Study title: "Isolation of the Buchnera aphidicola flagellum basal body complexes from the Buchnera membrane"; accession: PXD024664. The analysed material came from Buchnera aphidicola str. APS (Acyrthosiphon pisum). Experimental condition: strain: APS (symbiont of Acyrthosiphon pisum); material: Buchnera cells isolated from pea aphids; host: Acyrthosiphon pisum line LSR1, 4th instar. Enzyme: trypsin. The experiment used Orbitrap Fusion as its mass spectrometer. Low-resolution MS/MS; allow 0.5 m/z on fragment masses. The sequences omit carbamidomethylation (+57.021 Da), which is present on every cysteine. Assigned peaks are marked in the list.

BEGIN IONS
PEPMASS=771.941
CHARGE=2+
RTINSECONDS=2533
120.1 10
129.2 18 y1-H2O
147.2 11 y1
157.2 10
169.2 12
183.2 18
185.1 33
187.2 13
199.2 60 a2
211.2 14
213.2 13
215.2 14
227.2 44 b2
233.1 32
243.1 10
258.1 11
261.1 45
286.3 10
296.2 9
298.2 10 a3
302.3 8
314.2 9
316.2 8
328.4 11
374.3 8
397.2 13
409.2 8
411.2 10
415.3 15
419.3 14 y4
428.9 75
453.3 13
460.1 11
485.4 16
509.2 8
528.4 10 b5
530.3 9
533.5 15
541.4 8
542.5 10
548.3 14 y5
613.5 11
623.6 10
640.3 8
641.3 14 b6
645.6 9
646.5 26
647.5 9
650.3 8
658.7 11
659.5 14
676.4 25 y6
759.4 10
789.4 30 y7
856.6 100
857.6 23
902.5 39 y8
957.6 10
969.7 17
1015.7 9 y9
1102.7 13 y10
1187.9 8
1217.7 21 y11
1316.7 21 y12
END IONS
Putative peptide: LIVDSLILQEANSK
Estimated confidence: 99%
Mods: none | Elemental formula: C68H119N17O23 | Explained intensity: 31% | Cleavages seen: 10 of 13 | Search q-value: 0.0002 | Protein match: Chaperone SurA (surA, P57240) | Location: 73-86 | Residues whose order the peaks leave open: A11-S13